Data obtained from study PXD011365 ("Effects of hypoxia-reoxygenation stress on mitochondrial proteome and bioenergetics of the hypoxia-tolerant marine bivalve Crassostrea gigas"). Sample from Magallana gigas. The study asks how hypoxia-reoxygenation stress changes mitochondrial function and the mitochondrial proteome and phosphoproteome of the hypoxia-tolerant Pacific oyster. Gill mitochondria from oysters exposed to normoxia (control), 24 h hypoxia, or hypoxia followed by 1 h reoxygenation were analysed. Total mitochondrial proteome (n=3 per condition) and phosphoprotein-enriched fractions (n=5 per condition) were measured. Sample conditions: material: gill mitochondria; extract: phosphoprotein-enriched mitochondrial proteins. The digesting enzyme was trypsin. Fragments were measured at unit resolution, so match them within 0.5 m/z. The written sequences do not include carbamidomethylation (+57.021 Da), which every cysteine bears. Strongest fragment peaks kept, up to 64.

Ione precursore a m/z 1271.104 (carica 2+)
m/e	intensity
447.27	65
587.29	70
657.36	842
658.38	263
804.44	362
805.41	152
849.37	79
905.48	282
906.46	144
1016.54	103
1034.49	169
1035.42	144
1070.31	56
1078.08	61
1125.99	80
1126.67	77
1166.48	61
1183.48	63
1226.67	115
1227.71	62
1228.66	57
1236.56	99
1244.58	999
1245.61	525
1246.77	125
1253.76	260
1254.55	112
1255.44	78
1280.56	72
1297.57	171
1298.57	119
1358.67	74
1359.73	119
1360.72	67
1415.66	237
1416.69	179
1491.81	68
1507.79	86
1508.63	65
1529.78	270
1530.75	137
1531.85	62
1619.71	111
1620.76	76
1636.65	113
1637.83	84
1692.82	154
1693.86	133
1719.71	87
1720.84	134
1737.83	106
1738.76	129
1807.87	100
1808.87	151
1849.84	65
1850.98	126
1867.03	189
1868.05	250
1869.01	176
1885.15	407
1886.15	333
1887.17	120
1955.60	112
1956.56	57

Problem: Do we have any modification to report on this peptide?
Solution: No reportable modification.

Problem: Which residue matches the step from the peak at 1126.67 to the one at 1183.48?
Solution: The gap comes to 56.81. The residue that fits is glycine (G), residue mass 57.02.

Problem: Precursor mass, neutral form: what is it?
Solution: 2540.193 Da = 2 × (m/z − 1.00728).

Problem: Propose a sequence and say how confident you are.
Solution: CILAEFDYNGNPLETFPIDQGK, 99%

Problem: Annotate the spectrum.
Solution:
447.27 y4+
587.29 b5+
657.36 y6+
658.38 y6+ iso1
804.44 y7+
805.41 y7+ iso1
849.37 b7+
905.48 y8+
906.46 y8+ iso1
1016.54 y9-H2O+
1034.49 y9+
1078.08 y19++
1126.67 b9+
1166.48 b10-NH3+
1183.48 b10+
1226.67 y11-H2O+
1244.58 y11+
1245.61 y11+ iso1
1280.56 b11-NH3+
1297.57 b11+
1298.57 b11+ iso1
1358.67 y12+
1415.66 y13+
1416.69 y13+ iso1
1507.79 b13+
1508.63 b13+ iso1
1529.78 y14+
1530.75 y14+ iso1
1619.71 b14-NH3+
1620.76 b14-NH3+ iso1
1636.65 b14+
1637.83 b14+ iso1
1692.82 y15+
1693.86 y15+ iso1
1719.71 b15-H2O+
1720.84 b15-NH3+
1737.83 b15+
1738.76 b15+ iso1
1807.87 y16+

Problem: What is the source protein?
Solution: Sulfide:quinone oxidoreductase, mitochondrial (CGI_10002617, K1QTY5), residues 381 to 402; the same sequence is also encoded elsewhere (other genes: 2).

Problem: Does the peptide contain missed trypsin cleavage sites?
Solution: No missed cleavages.

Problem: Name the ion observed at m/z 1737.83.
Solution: m/z 1737.83 corresponds to b15+, i.e. the first 15 residues (CILAEFDYNGNPLET), charge 1+.

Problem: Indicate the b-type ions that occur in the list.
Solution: b5, b7, b9, b10, b11, b13, b14 and b15.